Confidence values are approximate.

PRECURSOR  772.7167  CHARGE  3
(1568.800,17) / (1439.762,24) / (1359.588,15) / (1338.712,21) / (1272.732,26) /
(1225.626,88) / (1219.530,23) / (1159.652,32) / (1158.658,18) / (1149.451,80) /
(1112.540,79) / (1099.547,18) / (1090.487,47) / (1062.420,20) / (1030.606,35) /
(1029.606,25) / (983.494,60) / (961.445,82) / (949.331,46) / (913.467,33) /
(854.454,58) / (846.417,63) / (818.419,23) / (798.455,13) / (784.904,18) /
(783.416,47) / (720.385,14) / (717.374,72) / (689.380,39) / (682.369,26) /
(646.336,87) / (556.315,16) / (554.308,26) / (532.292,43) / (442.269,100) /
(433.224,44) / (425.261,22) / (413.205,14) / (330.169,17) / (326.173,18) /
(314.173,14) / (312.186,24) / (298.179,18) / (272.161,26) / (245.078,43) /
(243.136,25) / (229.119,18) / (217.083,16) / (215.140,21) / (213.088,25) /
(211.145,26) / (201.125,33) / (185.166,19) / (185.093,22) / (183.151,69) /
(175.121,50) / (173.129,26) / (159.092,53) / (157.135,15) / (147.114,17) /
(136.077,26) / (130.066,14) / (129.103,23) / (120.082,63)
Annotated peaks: y1 at 147.114; y4 at 442.269; y5 at 556.315; y8 at 913.467; y9 at 1099.547; y1-H2O at 129.103; a2 at 157.135; a3 at 272.161; immonium W at 159.092
Top candidate: LADAM(ox)VTWIEAWDELNPPTK
Est. probability: 0.90
Formula: C105H158N24O33S | Monoisotopic mass: 2315.1144 Da | Precursor mass error: +6.0 ppm | Explained intensity: 13% | Cleavages seen: 5 of 19 | Protein: UDP-arabinopyranose mutase 1 (RGP1, Q9SRT9) | Position in protein: 337-356 | Observed mass: 2315.128 Da | Order taken from the database: L1-A11, D13-L15, P17-T19

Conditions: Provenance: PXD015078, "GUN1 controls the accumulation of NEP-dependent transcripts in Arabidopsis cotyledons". The sample analysed here came from Arabidopsis thaliana. Conditions of this sample: strain: Col-0; genotype: wild type; material: seedlings (cotyledons); treatment: lincomycin; time: 6 days after sowing; extract: soluble protein fraction. The enzyme used for digestion was trypsin. Instrument of acquisition: Q Exactive.